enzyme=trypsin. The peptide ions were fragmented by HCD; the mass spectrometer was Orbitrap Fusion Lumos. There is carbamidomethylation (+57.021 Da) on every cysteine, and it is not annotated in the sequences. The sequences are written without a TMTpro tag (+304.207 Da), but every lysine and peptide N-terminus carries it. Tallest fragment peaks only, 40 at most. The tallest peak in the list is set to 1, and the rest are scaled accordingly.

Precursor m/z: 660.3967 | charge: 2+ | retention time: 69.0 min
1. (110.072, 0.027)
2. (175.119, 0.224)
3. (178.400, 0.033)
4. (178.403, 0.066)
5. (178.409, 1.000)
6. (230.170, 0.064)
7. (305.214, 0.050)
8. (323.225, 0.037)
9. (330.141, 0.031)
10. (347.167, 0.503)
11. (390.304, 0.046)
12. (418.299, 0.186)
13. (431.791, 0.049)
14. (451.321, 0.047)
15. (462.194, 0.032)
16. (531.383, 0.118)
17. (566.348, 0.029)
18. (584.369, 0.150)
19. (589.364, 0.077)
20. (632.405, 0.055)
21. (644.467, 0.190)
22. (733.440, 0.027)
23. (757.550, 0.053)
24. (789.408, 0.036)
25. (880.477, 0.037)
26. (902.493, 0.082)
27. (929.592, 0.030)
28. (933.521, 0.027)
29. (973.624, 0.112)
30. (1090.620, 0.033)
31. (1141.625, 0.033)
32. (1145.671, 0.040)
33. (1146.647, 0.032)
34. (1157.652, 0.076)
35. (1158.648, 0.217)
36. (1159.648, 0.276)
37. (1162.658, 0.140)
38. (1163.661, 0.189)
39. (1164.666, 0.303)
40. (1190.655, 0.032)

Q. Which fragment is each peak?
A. y1 = 175.119 | y3 = 347.167 | y4 = 462.194 | y7 = 789.408 | y8 = 902.493 | b1 = 418.299 | b2 = 531.383 | b3 = 644.467 | b4 = 757.550 | b6 = 973.624 | b8 = 1145.671 | y3-NH3 = 330.141 | a1 = 390.304 | whole tag = 305.214

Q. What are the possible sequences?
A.
1. LLLLTN[+0.9840]GDR (0.99)

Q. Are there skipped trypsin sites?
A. Missed sites: 0.